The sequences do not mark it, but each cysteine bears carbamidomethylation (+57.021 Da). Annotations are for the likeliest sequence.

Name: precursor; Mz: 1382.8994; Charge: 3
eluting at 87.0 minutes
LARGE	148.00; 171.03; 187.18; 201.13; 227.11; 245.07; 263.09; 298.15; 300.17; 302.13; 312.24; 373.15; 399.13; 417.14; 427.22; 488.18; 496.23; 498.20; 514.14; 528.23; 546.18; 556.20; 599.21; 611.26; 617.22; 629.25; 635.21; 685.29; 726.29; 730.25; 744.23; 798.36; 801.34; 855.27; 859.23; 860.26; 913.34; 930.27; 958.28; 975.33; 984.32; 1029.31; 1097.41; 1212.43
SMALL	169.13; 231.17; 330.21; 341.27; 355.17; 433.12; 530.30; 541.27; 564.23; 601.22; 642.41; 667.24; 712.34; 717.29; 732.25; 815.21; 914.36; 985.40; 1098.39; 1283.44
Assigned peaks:
  148.00 y1 +E
  263.09 y2 +D
  564.23 y5 +DDA
  635.21 y6 +A
  171.03 b2 +VA
  300.17 b3 +E
  496.23 b5 +PV
  611.26 b6 +D
  726.29 b7 +D
  855.27 b8 +E
  984.32 b9 +E
  1097.41 b10 +L
  1212.43 b11 +D
  1283.44 b12 +A
  642.41 b12^2
  985.40 b9 iso1
  1098.39 b10 iso1
Peptide call: VAEPVDDEELDAIDGSVAEGDEDIAPEAESDDDVADDADE
Reliability: fairly high
PTMs: none
Calculated monoisotopic mass: 4145.6728 Da
Mass error: +0.9 ppm
Explained intensity: 27%
Neutral mass: 4145.676 Da

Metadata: This sample is of Salmonella phage SPN3US origin. Experimental condition: material: cells; medium: M9CA medium with glucose. The protein sample was treated with trypsin for digestion. The mass spectrometer used for acquisition was Orbitrap Fusion Lumos. Expect fragment mass errors of up to 0.5 m/z.